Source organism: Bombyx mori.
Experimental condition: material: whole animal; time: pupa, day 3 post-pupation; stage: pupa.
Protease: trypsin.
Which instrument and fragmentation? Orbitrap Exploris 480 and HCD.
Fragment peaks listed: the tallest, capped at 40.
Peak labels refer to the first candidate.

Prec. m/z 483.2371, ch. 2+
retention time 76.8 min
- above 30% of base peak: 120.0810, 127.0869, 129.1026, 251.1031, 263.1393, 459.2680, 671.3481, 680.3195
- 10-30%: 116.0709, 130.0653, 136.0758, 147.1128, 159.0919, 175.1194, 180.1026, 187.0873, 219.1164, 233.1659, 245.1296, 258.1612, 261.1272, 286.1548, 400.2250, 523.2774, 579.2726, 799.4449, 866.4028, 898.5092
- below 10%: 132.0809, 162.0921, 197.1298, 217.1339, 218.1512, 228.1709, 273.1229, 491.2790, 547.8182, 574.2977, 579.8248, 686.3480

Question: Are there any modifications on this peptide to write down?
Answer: Modifications to report: none.

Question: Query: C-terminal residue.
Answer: Arginine (R)

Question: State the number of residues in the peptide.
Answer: It has 7 residues.

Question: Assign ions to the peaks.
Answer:
y1: 175.1194
y4: 579.2726
y5: 680.3195
y6: 866.4028
b2: 286.1548
a2: 258.1612
immonium W: 159.0919

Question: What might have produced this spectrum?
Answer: {"VWTSWMR": "high"}

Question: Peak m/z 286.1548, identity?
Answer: The peak at m/z 286.1548 is the ion b2, which here means the first 2 residues (VW), charge 1+.

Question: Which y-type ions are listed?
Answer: y1, y4, y5 and y6.

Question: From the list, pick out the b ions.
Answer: b2.